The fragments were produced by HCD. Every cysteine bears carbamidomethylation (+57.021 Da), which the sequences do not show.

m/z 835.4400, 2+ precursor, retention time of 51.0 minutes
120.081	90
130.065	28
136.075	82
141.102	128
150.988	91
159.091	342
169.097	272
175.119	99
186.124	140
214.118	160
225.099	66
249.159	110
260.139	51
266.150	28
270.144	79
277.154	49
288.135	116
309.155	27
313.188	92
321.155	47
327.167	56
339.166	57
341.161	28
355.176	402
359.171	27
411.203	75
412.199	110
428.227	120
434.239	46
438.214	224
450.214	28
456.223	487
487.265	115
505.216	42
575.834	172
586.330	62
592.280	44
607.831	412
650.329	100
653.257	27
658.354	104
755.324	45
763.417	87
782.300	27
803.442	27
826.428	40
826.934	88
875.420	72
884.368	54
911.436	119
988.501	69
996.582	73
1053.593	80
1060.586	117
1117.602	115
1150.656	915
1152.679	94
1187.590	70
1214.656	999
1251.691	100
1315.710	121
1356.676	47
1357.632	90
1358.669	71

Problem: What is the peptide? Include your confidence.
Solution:
#1 PAWTPGPSLLSLQM[Oxidation]R [confident, 99%]

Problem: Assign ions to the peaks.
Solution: {"141.102": "a2+", "159.091": "imm. W", "169.097": "b2+", "175.119": "y1+", "260.139": "int(WT-CO)", "288.135": "int(WT)", "339.166": "int(PGPS)", "341.161": "int(AWT-H2O)", "355.176": "b3+", "359.171": "int(AWT)", "428.227": "a4+", "438.214": "b4-H2O+", "450.214": "y3+", "456.223": "b4+", "575.834": "y11-CH4SO++", "586.330": "y5-CH4SO+", "607.831": "y11++", "650.329": "y5+", "658.354": "y12++", "763.417": "y6+", "803.442": "p-CH4SO++", "826.428": "p-H2O++", "826.934": "p-NH3++", "996.582": "y9-CH4SO+", "1060.586": "y9+", "1117.602": "y10+", "1150.656": "y11-CH4SO+", "1214.656": "y11+", "1315.710": "y12+"}